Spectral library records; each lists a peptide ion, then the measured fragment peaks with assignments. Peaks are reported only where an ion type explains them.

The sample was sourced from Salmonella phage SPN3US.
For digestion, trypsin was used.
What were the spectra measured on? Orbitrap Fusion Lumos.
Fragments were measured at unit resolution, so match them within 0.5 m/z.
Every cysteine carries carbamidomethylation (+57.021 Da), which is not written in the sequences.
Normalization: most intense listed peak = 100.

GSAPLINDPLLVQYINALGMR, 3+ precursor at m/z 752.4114
(136.1 100) Imm-Y
(175.2 49) y1+
(198.2 31) b3-H2O+
(363.2 45) y3+
(476.3 33) y4+
(539.3 31) b6+
(547.3 43) y5+
(661.4 88) y6+
(662.3 39) y6+ 13C
(746.5 32) precursor-H2O+++
(774.4 65) y7+
(937.5 78) y8+
(938.5 40) y8+ 13C
(1020.5 38) y18++
(1065.5 55) y9+
(1066.5 42) y9+ 13C
(1074.6 25) b11-NH3+
Confidence in the match: 99%

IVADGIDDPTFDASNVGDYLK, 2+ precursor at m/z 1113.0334
(129.1 17) y1-H2O+
(147.1 18) y1+
(185.2 100) a2+
(213.2 82) b2+
(242.2 24) y2-H2O+
(284.3 24) b3+
(399.3 23) b4+
(423.3 30) y3+
(428.2 42) a5+
(456.3 52) b5+
(538.3 16) y4+
(541.3 29) a6+ or y10++
(569.3 30) b6+
(595.3 60) y5+
(596.3 25) y5+ 13C
(694.4 22) y6+
(714.1 18) y13++
(808.4 20) y7+
(895.5 31) y8+
(966.5 31) y9+
(967.4 22) y9+ 13C
(1081.5 24) y10+
(1082.5 21) y10+ 13C
(1426.6 19) y13+
Confidence in the match: 99%

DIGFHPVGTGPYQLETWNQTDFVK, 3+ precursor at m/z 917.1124
(110.2 22) Imm-H
(120.2 30) Imm-F
(136.2 24) Imm-Y
(147.1 73) y1+
(159.2 41) Imm-W
(197.1 21) y3++
(201.2 75) a2+
(228.2 21) y2-H2O+
(229.1 30) b2+
(246.3 36) y2+
(393.3 40) y3+
(508.4 44) y4+
(542.3 27) a5+
(570.3 71) b5+
(571.4 31) b5+ 13C
(609.3 52) y5+
(685.5 43) b13++
(720.3 20) y6-NH3+
(737.4 46) y6+
(738.5 22) y6+ 13C
(741.8 23) b14++
(766.4 43) b7+
(823.5 25) b8+
(851.4 100) y7+
(852.5 28) y7+ 13C
(924.4 28) b9+
(963.5 21) b10-H2O+
(981.5 96) b10+
(982.5 44) b10+ 13C
(1037.5 62) y8+
(1038.6 22) y8+ 13C
(1138.5 64) y9+
(1139.5 37) y9+ 13C
(1241.6 22) b12+
(1267.6 29) y10+
(1369.7 19) b13+
Confidence in the match: 99%

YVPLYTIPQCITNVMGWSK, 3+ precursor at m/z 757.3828
(136.1 71) Imm-Y
(147.1 13) y1+
(159.2 20) Imm-W
(216.2 16) y2-H2O+
(234.3 37) y2+
(235.2 100) a2+
(263.2 29) b2+
(360.2 20) b3+
(420.3 14) y3+
(477.3 45) y4+
(608.3 59) y5+
(609.3 18) y5+ 13C
(707.4 22) y6+
(711.2 92) y12++
(737.5 12) b6+
(767.6 10) y13++
(821.4 34) y7+
(822.4 17) y7+ 13C
(850.5 10) b7+
(922.4 76) y8+
(923.4 42) y8+ 13C
(1035.5 23) y9+
(1036.5 15) y9+ 13C
(1195.5 22) y10+
(1196.5 14) y10+ 13C
(1420.6 10) y12+
Confidence in the match: 99%

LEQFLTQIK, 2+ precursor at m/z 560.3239
(120.2 18) Imm-F
(147.2 23) y1+
(215.3 100) a2+
(243.3 54) b2+
(245.2 6) y4++
(260.3 23) y2+
(343.3 15) a3+
(370.3 12) y3-H2O+
(371.3 39) b3+
(372.3 9) b3+ 13C
(388.3 19) y3+
(430.4 71) y7-H2O++
(439.4 7) y7++
(472.3 12) y4-NH3+
(489.4 73) y4+
(490.3 18) y4+ 13C
(518.3 7) b4+
(602.4 55) y5+
(603.4 12) y5+ 13C
(714.4 6) b6-H2O+
(749.5 73) y6+
(750.5 7) y6+ 13C
(860.5 46) b7+
(877.5 63) y7+
(878.5 6) y7+ 13C
(988.5 8) y8-H2O+
(1006.6 20) y8+
Confidence in the match: 99%